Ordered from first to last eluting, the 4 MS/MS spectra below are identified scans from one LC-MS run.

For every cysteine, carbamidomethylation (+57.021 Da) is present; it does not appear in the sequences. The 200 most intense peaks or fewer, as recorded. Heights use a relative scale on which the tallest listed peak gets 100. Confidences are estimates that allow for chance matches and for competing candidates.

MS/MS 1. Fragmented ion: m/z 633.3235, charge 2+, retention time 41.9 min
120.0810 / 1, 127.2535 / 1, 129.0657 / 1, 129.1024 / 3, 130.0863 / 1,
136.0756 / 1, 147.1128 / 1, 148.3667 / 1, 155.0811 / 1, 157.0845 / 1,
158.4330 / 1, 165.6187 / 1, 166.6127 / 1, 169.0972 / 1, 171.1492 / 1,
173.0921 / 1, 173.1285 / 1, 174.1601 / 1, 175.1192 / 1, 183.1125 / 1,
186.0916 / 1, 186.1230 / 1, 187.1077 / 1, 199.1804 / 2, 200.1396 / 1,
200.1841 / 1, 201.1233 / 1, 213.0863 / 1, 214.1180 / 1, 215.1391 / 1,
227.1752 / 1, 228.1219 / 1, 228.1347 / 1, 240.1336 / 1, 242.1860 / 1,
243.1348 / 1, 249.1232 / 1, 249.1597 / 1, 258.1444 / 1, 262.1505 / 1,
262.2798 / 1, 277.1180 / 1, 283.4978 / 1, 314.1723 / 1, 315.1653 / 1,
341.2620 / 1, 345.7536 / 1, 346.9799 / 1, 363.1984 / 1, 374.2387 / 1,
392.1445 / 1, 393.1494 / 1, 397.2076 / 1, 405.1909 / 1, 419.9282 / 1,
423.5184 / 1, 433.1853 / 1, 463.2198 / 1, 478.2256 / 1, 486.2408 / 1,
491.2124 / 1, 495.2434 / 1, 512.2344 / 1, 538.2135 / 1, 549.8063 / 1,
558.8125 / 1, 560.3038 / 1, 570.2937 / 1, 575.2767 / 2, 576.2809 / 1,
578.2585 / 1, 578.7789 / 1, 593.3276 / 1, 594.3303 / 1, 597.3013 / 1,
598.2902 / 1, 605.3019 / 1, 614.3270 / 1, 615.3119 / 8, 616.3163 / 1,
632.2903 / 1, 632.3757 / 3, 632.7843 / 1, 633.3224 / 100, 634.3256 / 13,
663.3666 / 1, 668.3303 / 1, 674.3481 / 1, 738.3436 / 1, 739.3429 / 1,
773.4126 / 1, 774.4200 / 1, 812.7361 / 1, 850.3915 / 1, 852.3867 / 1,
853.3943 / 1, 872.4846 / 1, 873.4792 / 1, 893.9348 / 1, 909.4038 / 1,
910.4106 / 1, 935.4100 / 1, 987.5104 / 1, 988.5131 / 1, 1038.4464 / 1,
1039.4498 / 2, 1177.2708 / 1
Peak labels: 129.1024 (y1-H2O), 392.1445 (b3), 120.0810 (immonium F), 147.1128 (y1), 674.3481 (y6), 987.5104 (y9), 249.1232 (a2), 773.4126 (y7), 277.1180 (b2), 988.5131 (y9 isotope), 560.3038 (y5), 463.2198 (a4), 393.1494 (b3 isotope), 872.4846 (y8), 130.0863 (y1-NH3), 774.4200 (y7 isotope), 491.2124 (b4), 374.2387 (y3)
Assignment: FEDVVNGEQVK selected as M+2 (0.90)
Elemental formula: C55H86N14O20; Bonds covered: 7 of 10

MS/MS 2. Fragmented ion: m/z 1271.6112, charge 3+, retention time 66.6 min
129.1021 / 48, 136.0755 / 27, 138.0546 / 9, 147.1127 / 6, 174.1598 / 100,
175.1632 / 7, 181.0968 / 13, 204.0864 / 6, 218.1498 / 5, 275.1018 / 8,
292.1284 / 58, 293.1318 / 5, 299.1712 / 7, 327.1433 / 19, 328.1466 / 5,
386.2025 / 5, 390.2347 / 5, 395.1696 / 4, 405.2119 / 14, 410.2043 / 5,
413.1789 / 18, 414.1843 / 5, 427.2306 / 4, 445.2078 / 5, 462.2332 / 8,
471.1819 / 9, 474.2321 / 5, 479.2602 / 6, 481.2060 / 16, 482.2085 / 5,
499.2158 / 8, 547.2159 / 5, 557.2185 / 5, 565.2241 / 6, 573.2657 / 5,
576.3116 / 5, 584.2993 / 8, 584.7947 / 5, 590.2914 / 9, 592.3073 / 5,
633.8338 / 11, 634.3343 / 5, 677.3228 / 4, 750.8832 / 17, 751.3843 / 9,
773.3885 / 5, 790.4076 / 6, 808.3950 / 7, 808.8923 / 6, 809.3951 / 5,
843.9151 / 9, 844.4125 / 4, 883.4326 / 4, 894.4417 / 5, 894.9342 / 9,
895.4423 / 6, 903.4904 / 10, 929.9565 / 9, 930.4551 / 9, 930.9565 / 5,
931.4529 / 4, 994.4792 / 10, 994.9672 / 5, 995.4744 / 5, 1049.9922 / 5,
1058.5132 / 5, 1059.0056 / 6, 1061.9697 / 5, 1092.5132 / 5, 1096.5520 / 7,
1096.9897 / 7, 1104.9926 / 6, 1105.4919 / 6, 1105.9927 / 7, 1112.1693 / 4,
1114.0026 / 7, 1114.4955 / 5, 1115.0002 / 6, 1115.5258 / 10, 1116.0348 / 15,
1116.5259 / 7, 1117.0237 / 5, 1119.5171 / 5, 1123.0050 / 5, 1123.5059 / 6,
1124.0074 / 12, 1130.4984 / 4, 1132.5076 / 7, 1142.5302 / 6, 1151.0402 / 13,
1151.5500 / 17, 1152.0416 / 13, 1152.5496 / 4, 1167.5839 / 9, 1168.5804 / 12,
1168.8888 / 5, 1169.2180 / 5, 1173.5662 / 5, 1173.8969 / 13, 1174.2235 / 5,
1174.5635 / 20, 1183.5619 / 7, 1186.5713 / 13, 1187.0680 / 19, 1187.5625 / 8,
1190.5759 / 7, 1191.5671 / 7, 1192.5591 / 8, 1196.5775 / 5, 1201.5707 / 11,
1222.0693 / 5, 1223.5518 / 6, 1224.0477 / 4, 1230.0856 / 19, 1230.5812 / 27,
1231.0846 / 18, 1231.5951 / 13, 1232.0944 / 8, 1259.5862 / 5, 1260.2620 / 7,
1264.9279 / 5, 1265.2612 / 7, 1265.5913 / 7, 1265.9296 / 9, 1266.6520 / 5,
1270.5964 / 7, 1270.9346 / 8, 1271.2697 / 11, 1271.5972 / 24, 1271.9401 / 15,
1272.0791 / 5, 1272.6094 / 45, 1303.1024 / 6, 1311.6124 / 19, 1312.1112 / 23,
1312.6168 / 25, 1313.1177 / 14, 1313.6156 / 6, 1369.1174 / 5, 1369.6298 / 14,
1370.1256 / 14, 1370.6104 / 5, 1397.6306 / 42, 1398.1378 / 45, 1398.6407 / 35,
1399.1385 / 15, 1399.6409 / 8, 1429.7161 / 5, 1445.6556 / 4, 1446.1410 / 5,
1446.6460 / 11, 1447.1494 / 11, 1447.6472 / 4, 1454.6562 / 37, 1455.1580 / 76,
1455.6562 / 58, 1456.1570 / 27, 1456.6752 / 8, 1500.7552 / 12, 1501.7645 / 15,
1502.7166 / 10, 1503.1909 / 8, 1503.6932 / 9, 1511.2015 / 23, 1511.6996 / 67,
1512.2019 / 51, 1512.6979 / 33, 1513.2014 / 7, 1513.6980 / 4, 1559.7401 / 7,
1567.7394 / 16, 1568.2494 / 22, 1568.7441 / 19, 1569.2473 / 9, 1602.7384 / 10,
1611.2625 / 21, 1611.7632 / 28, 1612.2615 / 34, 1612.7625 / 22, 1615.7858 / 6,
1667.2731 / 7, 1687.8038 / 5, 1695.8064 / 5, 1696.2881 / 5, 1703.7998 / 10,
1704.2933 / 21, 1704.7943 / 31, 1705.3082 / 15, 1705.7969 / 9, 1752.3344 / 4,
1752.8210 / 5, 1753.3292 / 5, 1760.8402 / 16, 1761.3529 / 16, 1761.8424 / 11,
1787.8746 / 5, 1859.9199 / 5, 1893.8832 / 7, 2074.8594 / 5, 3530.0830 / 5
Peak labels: 1455.1580 (y28^2+ isotope), 1511.6996 (y29^2+ isotope), 292.1284 (b2), 1455.6562 (y28^2+ 2nd isotope), 1512.2019 (y29^2+ 2nd isotope), 129.1021 (y1-H2O), 1398.1378 (y27^2+ isotope), 1397.6306 (y27^2+), 1454.6562 (y28^2+), 1398.6407 (y27^2+ 2nd isotope), 1612.2615 (y31^2+ 2nd isotope), 1512.6979 (y29^2+ 3rd isotope), 1704.7943 (y33^2+ 2nd isotope), 1611.7632 (y31^2+ isotope), 136.0755 (immonium Y), 1456.1570 (y28^2+ 3rd isotope), 1230.5812 (y24^2+ isotope), 1312.6168 (y25^2+ 2nd isotope), 1271.5972 (parent^3+ 2nd isotope), 1312.1112 (y25^2+ isotope), 1511.2015 (y29^2+), 1612.7625 (y31^2+ 3rd isotope), 1568.2494 (y30^2+ isotope), 1611.2625 (y31^2+), 1704.2933 (y33^2+ isotope), 1174.5635 (y34^3+ 2nd isotope), 1187.0680 (y23^2+ isotope), 1311.6124 (y25^2+), 1568.7441 (y30^2+ 2nd isotope), 1230.0856 (y24^2+), 1231.0846 (y24^2+ 2nd isotope), 1151.5500 (y22^2+ isotope), 750.8832 (y14^2+), 1567.7394 (y30^2+), 1271.9401 (parent^3+ 3rd isotope), 1399.1385 (y27^2+ 3rd isotope), 1705.3082 (y33^2+ 3rd isotope), 1116.0348 (y21^2+ isotope), 1501.7645 (y14 isotope), 1313.1177 (y25^2+ 3rd isotope), 1369.6298 (y26^2+ isotope), 1370.1256 (y26^2+ 2nd isotope), 405.2119 (b3), 1173.8969 (y34^3+), 1186.5713 (y23^2+), 1152.0416 (y22^2+ 2nd isotope), 1231.5951 (y24^2+ 3rd isotope), 1151.0402 (y22^2+), 1168.5804 (y11 isotope), 1500.7552 (y14), 633.8338 (y12^2+), 1271.2697 (parent^3+ isotope), 1115.5258 (y21^2+), 903.4904 (b8), 1602.7384 (y31-NH3^2+), 994.4792 (y19^2+), 1703.7998 (y33^2+), 751.3843 (y14^2+ isotope), 843.9151 (y16^2+), 929.9565 (y18^2+), 1569.2473 (y30^2+ 3rd isotope), 1167.5839 (y11), 590.2914 (b5), 1265.9296 (parent-H2O^3+ 3rd isotope), 930.4551 (y18^2+ isotope), 275.1018 (b2-NH3), 1187.5625 (y23^2+ 2nd isotope), 462.2332 (b4), 584.2993 (y11^2+), 1270.9346 (parent^3+), 1096.5520 (y10), 808.3950 (y15^2+), 299.1712 (internal-QLG), 1265.2612 (parent-H2O^3+ isotope), 1265.5913 (parent-H2O^3+ 2nd isotope), 1059.0056 (y20^2+ isotope), 790.4076 (b7), 147.1127 (y1), 1303.1024 (y25-NH3^2+), 1615.7858 (y15), 808.8923 (y15^2+ isotope), 1142.5302 (y22-NH3^2+), 1787.8746 (y17), 773.3885 (b7-NH3), 386.2025 (internal-LGQS), 894.4417 (y17^2+), 1369.1174 (y26^2+), 293.1318 (b2 isotope), 1049.9922 (y20-NH3^2+), 1266.6520 (y12), 930.9565 (y18^2+ 2nd isotope), 576.3116 (y5), 573.2657 (b5-NH3), 1174.2235 (y34^3+ isotope), 1429.7161 (y13), 390.2347 (y4), 1058.5132 (y20^2+), 1695.8064 (b16), 1264.9279 (parent-H2O^3+), 218.1498 (y2), 634.3343 (y12^2+ isotope), 445.2078 (b4-NH3), 809.3951 (y15^2+ 2nd isotope), 883.4326 (y8), 677.3228 (b6), 427.2306 (internal-QLGQ), 931.4529 (y18^2+ 3rd isotope), 1152.5496 (y22^2+ 3rd isotope), 1445.6556 (y28-H2O^2+), 844.4125 (y16^2+ isotope)
Assignment: YQLGQSLLNGDYSAANQEATADAYVAGRYGSWTAAK selected as M+2 (0.99)
Elemental formula: C167H248N46O57; Bonds covered: 30 of 35

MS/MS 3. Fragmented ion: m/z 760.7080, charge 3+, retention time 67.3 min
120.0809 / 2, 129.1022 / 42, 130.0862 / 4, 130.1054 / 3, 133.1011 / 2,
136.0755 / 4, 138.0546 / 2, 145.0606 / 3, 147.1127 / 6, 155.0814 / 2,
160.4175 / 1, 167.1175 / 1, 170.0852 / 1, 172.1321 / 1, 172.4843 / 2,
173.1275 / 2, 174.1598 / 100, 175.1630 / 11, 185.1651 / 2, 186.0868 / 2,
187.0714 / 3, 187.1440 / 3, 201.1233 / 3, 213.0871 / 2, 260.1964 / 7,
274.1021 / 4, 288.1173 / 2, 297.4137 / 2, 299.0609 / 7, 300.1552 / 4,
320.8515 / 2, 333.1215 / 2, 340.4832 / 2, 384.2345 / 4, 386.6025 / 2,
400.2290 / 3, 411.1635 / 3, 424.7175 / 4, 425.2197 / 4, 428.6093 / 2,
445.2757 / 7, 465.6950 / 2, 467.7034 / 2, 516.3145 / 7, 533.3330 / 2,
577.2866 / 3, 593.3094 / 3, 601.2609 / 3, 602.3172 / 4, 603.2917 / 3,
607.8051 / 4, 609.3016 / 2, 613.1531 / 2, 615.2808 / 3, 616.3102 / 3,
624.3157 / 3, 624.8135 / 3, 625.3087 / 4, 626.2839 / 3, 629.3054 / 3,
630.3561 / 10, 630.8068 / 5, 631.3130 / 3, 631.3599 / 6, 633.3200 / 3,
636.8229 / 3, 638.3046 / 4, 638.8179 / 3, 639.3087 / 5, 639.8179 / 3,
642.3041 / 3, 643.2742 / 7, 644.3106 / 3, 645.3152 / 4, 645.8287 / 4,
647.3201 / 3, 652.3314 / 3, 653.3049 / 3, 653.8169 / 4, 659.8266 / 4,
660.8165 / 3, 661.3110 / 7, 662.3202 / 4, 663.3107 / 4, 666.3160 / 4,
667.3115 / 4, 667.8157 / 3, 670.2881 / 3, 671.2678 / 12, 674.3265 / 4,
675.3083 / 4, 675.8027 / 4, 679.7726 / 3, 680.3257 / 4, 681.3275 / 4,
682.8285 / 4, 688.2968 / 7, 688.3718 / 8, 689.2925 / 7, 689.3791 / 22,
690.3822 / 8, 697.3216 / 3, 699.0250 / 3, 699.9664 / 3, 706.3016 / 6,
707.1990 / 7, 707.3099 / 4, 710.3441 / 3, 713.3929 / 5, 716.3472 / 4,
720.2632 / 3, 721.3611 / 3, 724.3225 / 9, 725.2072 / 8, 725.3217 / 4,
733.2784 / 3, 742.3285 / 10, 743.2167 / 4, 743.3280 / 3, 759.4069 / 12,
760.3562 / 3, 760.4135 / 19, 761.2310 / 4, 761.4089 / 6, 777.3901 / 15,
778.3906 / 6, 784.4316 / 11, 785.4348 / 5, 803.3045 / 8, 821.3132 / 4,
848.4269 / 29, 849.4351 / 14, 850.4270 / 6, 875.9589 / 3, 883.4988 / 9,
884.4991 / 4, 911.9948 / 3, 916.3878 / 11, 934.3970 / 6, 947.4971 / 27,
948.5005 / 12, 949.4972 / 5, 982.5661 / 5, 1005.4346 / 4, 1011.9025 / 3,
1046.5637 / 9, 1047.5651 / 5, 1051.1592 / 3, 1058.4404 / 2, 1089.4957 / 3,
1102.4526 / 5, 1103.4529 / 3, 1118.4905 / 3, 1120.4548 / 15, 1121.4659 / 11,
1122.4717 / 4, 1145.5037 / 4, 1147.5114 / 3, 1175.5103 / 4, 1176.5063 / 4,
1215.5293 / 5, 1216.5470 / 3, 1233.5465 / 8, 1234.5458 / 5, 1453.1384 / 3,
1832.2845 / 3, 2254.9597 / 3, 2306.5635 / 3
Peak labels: 129.1022 (y1-H2O), 848.4269 (y8), 947.4971 (y9), 1120.4548 (b11), 777.3901 (y7), 849.4351 (y8 isotope), 948.5005 (y9 isotope), 784.4316 (y8-CH4SO), 916.3878 (b9-H2O), 1121.4659 (b11 isotope), 630.3561 (y6), 1046.5637 (y10), 883.4988 (y9-CH4SO), 1233.5465 (b12), 803.3045 (b8-H2O), 516.3145 (y5), 445.2757 (y4), 260.1964 (y2), 778.3906 (y7 isotope), 934.3970 (b9), 147.1127 (y1), 631.3599 (y6 isotope), 982.5661 (y10-CH4SO), 785.4348 (y8-CH4SO isotope), 949.4972 (y9 2nd isotope), 1047.5651 (y10 isotope), 1102.4526 (b11-H2O), 1215.5293 (b12-H2O), 1234.5458 (b12 isotope), 713.3929 (y7-CH4SO), 884.4991 (y9-CH4SO isotope), 1122.4717 (b11 2nd isotope), 274.1021 (b3), 425.2197 (y8^2+ isotope), 300.1552 (internal-IAD), 821.3132 (b8), 424.7175 (y8^2+), 1005.4346 (b10), 130.0862 (y1-NH3), 130.1054 (y1-H2O isotope), 145.0606 (b2), 720.2632 (b7), 1103.4529 (b11-H2O isotope), 333.1215 (internal-AM(+15.99)N), 288.1173 (internal-GET)
Assignment: SGETEDTTIADLVVAM(+15.99)NAGQIK selected as M+1 (0.99)
Elemental formula: C94H159N25O38S; Bonds covered: 16 of 21

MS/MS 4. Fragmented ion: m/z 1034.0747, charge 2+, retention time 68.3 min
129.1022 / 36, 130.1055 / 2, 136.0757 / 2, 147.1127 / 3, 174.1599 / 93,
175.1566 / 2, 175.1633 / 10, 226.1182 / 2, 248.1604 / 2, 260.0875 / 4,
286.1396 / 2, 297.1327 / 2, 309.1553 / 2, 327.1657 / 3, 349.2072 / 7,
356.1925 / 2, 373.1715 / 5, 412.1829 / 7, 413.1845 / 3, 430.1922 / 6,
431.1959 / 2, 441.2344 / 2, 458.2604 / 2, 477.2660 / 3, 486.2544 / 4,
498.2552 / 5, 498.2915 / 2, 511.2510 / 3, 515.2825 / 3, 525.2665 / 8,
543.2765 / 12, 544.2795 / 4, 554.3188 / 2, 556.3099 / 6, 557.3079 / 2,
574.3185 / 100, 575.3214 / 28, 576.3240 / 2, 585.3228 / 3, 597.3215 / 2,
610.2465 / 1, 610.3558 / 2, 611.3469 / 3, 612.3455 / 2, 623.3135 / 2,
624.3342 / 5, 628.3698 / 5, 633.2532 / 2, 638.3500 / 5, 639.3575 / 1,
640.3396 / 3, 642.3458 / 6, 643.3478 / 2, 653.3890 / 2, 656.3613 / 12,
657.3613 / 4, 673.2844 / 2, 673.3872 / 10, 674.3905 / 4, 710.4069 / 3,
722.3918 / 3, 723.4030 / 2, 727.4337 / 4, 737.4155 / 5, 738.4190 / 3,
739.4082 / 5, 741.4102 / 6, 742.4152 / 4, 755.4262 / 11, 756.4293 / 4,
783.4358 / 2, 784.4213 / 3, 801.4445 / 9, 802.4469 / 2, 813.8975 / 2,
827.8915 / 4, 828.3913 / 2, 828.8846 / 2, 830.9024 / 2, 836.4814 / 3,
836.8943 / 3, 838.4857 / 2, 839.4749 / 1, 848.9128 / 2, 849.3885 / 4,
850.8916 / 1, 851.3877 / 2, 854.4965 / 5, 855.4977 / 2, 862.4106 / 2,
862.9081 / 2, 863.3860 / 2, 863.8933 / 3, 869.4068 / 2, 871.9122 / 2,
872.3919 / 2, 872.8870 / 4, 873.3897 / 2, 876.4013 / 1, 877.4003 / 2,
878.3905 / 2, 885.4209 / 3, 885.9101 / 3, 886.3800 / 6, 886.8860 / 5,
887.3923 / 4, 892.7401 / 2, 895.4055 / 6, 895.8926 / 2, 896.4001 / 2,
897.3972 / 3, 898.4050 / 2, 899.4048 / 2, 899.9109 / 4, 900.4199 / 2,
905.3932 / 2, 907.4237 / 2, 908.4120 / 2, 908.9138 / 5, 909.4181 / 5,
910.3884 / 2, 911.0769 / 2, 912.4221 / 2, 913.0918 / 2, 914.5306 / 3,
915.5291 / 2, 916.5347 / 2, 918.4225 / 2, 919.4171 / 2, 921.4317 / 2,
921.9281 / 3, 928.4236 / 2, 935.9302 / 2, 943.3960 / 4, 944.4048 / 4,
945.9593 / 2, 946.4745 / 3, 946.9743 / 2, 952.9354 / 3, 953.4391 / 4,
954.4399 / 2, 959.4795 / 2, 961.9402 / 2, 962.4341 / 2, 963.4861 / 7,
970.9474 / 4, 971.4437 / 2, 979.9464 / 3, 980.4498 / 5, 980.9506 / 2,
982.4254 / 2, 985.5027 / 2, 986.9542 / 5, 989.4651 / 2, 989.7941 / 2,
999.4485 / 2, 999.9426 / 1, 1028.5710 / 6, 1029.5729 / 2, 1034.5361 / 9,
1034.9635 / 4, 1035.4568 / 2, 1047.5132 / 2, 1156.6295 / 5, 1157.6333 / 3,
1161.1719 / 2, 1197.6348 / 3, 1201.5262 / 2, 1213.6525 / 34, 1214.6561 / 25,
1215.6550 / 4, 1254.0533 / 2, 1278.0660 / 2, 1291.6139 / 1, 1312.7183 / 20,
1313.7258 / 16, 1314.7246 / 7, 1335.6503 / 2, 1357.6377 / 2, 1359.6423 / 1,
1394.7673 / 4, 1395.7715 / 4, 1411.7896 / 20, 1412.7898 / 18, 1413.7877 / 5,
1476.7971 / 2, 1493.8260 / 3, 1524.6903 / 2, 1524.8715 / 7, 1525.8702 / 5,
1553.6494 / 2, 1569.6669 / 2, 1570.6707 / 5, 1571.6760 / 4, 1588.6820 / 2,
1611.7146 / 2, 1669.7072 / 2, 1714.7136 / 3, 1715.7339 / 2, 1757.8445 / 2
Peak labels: 574.3185 (y6), 129.1022 (y1-H2O), 1213.6525 (y12), 575.3214 (y6 isotope), 1214.6561 (y12 isotope), 1411.7896 (y14), 1312.7183 (y13), 1412.7898 (y14 isotope), 1313.7258 (y13 isotope), 656.3613 (b7), 543.2765 (b6), 755.4262 (b8), 673.3872 (y7), 801.4445 (y8), 525.2665 (b6-H2O), 1524.8715 (y15), 412.1829 (b5-H2O), 349.2072 (y3), 1314.7246 (y13 2nd isotope), 556.3099 (y6-H2O), 1028.5710 (y10), 430.1922 (b5), 1156.6295 (y11), 737.4155 (b8-H2O), 1413.7877 (y14 2nd isotope), 1525.8702 (y15 isotope), 628.3698 (a7), 854.4965 (b9), 373.1715 (internal-LSGD), 638.3500 (b7-H2O), 1395.7715 (b14 isotope), 657.3613 (b7 isotope), 756.4293 (b8 isotope), 544.2795 (b6 isotope), 1394.7673 (b14), 674.3905 (y7 isotope), 1215.6550 (y12 2nd isotope), 260.0875 (internal-SGD), 727.4337 (a8), 914.5306 (y9), 784.4213 (y8-NH3), 147.1127 (y1), 515.2825 (a6), 477.2660 (y5), 327.1657 (internal-PGAT), 1157.6333 (y11 isotope), 413.1845 (b5-H2O isotope), 836.4814 (b9-H2O), 738.4190 (b8-H2O isotope), 1493.8260 (b15), 1476.7971 (b15-NH3), 576.3240 (y6 2nd isotope), 130.1055 (y1-H2O isotope), 1029.5729 (y10 isotope), 802.4469 (y8 isotope), 783.4358 (y8-H2O), 557.3079 (y6-H2O isotope), 855.4977 (b9 isotope), 248.1604 (y2), 916.5347 (y9 2nd isotope), 915.5291 (y9 isotope), 356.1925 (internal-QNI), 431.1959 (b5 isotope), 286.1396 (internal-GDL), 226.1182 (internal-PGA), 639.3575 (b7-H2O isotope)
Assignment: GLSGDLIVVGQNIQVPGATTK (0.99)
Elemental formula: C90H155N25O30; Bonds covered: 15 of 20

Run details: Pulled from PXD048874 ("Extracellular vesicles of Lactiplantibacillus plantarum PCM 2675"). Proteins carried in extracellular vesicles of the probiotic Lactiplantibacillus plantarum PCM 2675 were identified by shotgun proteomics. Vesicles were isolated from cells grown on MRS agar, and two biological replicates were analysed; there is no comparison group in this dataset. EVs from cells on MRS agar by differential centrifugation; 20 µg protein in SDS Tris buffer, sonicated, TCA precipitated, Trypsin/Lys-C digested; nanoLC (UltiMate 3000) with Q Exactive HF, data-dependent MS/MS. The sample: organism: Lactiplantibacillus plantarum; strain: PCM 2675; material: extracellular vesicles; medium: MRS agar. The digestion used trypsin. Run on Q Exactive HF.